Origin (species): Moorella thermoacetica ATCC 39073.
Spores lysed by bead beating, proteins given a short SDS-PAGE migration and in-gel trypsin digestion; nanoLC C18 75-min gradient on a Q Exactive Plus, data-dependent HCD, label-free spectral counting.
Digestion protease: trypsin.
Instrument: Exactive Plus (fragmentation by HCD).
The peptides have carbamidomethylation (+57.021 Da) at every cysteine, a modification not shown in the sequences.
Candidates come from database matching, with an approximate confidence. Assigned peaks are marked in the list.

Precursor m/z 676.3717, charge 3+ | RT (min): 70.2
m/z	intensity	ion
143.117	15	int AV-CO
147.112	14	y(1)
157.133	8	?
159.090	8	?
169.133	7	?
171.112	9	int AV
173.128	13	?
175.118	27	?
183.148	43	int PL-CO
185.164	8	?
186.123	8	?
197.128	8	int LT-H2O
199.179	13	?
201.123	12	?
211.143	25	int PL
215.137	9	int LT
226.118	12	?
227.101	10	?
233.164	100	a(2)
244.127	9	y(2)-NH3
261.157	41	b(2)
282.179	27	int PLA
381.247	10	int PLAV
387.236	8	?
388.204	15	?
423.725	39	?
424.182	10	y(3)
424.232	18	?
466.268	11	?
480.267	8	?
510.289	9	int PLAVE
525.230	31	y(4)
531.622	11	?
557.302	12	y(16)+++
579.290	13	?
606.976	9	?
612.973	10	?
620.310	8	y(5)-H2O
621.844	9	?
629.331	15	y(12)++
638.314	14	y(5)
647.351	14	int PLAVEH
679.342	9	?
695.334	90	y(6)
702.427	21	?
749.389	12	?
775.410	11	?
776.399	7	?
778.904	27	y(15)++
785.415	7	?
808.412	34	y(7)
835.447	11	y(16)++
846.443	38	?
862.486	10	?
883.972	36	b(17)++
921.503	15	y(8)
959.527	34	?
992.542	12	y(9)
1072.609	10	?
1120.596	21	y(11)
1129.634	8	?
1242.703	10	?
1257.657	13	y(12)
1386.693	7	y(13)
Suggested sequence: LFPLAVEHGAALIGLTM[Dioxidation]NK
How sure: 90%
Modifications: dioxidation on M17
Elemental formula: C92H151N23O26S
Theoretical neutral mass: 2026.0921 Da
Cleavages seen: 15 of 18
Residues the ladder does not order: L1-F2, A5-V6, G9-A10